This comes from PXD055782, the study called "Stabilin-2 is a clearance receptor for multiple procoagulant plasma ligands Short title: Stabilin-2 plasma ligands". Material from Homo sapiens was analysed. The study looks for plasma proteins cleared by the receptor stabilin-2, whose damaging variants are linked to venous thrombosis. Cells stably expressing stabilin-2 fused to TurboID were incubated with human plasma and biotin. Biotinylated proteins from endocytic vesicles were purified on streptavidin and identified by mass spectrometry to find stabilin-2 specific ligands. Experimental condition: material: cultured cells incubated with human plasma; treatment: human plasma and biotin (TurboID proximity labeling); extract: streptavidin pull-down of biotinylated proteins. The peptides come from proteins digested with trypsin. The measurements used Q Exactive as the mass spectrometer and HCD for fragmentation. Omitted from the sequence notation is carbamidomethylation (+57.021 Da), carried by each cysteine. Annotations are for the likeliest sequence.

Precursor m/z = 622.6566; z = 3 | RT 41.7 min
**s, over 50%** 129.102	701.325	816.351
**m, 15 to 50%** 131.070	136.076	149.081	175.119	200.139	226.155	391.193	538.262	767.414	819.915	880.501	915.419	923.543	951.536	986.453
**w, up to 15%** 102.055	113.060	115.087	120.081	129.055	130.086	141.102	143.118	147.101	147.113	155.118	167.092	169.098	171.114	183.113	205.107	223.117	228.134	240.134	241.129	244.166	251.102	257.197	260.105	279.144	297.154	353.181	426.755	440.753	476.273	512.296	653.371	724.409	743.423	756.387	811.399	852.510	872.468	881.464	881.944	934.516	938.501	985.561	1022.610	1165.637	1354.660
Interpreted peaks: 175.119 is y1 | 391.193 is y3 | 538.262 is y4 | 701.325 is y5 | 816.351 is y6 | 915.419 is y7 | 986.453 is y8 | 1354.660 is y12 | 819.915 is y14²⁺ | 228.134 is b2 | 512.296 is b4 | 767.414 is b7 | 880.501 is b8 | 440.753 is b8²⁺ | 951.536 is b9 | 476.273 is b9²⁺ | 1165.637 is b11 | 811.399 is y14-NH3²⁺ | 934.516 is b9-NH3 | 200.139 is a2 | 923.543 is a9 | 143.118 is GL-CO internal | 171.114 is GL internal | 102.055 is Imm-E | 120.081 is Imm-F | 136.076 is Imm-Y
Best match: NLQRPTGLAVDYFSER [very high]
Elemental formula: C82H128N24O26
Calculated mass: 1864.9432 Da
Protein: Low-density lipoprotein receptor-related protein 1B (LRP1B, Q9NZR2)
Taxon: Homo sapiens
Precursor neutral mass: 1864.948 Da